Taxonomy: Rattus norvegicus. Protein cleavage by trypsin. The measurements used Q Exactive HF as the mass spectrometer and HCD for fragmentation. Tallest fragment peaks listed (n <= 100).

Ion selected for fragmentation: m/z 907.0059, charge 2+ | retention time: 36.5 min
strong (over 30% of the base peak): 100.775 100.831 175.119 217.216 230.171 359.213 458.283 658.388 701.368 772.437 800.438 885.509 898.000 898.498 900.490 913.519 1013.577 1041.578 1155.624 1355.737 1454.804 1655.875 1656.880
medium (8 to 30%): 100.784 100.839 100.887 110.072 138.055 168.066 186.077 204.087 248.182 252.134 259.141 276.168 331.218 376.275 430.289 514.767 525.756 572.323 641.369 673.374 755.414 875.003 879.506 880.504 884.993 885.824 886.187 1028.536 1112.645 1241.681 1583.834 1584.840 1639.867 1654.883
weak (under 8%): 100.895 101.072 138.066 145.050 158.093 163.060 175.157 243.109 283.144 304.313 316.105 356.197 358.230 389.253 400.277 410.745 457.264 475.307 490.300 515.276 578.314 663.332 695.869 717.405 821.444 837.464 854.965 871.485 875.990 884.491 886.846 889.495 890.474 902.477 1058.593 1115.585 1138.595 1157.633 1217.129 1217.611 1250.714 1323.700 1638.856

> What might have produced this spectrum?
- [TMT6plex]-EVNEVIQNPATITR (secure, 99%)

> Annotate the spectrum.
101.072: imm(Q)
158.093: y1-17
175.119: y1
230.171: cleaved tag
243.109: internal QN
259.141: y2-17
276.168: y2
331.218: a1
359.213: b1
389.253: y3
430.289: a2
458.283: b2
490.300: y4
572.323: b3
641.369: y6-17
658.388: y6
673.374: a4
701.368: b4
755.414: y7-17
772.437: y7
800.438: b5
898.000: precursor-18^2
898.498: precursor-17^2
900.490: y8
913.519: b6
1013.577: y9
1041.578: b7
1112.645: y10
1138.595: b8-17
1155.624: b8
1241.681: y11
1323.700: b10
1355.737: y12
1454.804: y13

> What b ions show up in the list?
b1, b2, b3, b4, b5, b6, b7, b8 and b10.